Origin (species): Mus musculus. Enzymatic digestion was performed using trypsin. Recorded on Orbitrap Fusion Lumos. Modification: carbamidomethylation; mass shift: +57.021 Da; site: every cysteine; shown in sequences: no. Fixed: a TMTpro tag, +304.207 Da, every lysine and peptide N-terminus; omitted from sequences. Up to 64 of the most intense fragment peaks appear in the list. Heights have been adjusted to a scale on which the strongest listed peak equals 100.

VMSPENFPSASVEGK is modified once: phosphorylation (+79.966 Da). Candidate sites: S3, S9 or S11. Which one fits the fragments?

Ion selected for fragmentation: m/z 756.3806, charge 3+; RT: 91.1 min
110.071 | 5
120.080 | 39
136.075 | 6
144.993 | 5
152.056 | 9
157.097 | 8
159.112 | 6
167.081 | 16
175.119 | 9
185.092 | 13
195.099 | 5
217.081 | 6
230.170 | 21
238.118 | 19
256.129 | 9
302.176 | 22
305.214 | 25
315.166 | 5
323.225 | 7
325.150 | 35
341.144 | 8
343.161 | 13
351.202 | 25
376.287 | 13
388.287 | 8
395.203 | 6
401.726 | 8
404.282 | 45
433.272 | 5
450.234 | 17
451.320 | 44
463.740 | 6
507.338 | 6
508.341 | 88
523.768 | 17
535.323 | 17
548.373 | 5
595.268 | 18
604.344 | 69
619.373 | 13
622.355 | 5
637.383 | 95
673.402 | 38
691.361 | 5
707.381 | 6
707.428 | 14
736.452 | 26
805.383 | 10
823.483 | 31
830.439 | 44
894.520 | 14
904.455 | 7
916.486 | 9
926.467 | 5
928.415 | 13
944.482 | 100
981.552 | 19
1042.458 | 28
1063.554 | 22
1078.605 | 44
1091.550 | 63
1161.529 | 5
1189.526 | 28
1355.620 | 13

The site of modification is S3; the peptide is VMS(+79.97)PENFPSASVEGK. Ion(s) b6 at 1042.458, y8 at 1078.605 and b7 at 1189.526: match for S3, no match for S9. S3, not S11, is consistent with y5 at 823.483, b6 at 1042.458 and y8 at 1078.605.

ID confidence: 99%
Peaks accounted for:
- b6-H3PO4, 944.482
- y3, 637.383
- y2, 508.341
- b3-H3PO4, 604.344
- b7-H3PO4, 1091.550
- b1, 404.282
- y8, 1078.605
- y1, 451.320
- b5-H3PO4, 830.439
- imm. F, 120.080
- y5, 823.483
- b6, 1042.458
- b7, 1189.526
- y4, 736.452
- intact tag, 305.214
- y7, 981.552
- int(PSA-H2O), 238.118
- b2, 535.323
- int(PS-H2O), 167.081
- y6, 894.520
- y3-H2O, 619.373
- int(PS), 185.092
- b5, 928.415
- int(PSAS), 343.161
- a1, 376.287
- int(PSA), 256.129
- int(PEN), 341.144
- int(PS-CO), 157.097
- a7, 1161.529